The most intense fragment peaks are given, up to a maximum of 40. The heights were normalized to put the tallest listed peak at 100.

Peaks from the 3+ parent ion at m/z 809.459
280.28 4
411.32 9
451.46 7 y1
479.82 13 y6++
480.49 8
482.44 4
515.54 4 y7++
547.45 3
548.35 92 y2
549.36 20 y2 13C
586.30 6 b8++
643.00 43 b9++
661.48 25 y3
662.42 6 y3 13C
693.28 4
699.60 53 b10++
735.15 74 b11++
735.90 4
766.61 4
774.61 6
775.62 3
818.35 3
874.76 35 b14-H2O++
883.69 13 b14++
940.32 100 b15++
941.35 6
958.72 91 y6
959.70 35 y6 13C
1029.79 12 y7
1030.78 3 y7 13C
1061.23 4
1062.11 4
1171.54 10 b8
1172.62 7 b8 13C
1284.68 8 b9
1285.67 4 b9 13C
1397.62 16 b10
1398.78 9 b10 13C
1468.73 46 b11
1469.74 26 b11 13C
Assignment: [iTRAQ8plex]-TEAESYEGLLAPSLIPK[iTRAQ8plex] [99%]
Chemical formula: C96[13C]14H180N24[15N]2O34 | Theoretical neutral mass: 2425.3566 Da | Intensity explained: 92% | Backbone bonds with an ion: 7 of 16 | Protein: ATP-binding cassette sub-family C member 8 (Abcc8, Q09429) | Stretches of unproven order: T1-G8, P12-L14

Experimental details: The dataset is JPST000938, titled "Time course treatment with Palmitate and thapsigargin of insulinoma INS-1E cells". Source organism: Rattus rattus. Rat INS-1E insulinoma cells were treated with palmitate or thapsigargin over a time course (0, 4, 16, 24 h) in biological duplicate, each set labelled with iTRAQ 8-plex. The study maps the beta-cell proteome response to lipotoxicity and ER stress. The protease here was trypsin. Spectra were recorded on LTQ Orbitrap Velos using CID fragmentation. Fragment m/z values are accurate only to about 0.5.